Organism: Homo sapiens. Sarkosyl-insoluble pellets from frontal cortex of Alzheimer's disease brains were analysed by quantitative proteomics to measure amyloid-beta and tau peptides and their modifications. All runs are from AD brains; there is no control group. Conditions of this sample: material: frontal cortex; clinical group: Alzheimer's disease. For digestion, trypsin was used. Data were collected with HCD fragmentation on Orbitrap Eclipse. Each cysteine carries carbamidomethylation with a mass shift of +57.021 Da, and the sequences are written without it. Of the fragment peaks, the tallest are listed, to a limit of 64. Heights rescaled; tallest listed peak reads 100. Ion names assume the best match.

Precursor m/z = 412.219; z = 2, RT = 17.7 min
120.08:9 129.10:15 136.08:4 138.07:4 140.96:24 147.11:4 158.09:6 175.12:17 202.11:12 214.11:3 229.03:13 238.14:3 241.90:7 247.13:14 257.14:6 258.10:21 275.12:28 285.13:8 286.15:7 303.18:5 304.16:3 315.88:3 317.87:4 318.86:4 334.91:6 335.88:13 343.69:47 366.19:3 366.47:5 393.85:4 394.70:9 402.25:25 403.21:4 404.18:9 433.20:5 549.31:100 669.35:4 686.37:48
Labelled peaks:
F immonium: 120.08
y1-NH3: 158.09
y1: 175.12
a2: 247.13
internal HF-CO: 257.14
b2: 275.12
internal HF: 285.13
y3-NH3: 286.15
y3: 303.18
y6++: 343.69
y4: 402.25
prec-H2O++: 403.21
b3-H2O: 404.18
y5: 549.31
y6-NH3: 669.35
y6: 686.37
Putative IDs:
1) HHFVAGR (confidence 0.99)
Modifications: none | Molecular formula: C37H54N14O8 | Matched intensity: 67% | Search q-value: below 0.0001 | Source protein: YjeF N-terminal domain-containing protein 3 (YJEFN3, A6XGL0) | Position in protein: 267-273 | Neutral mass: 822.423 Da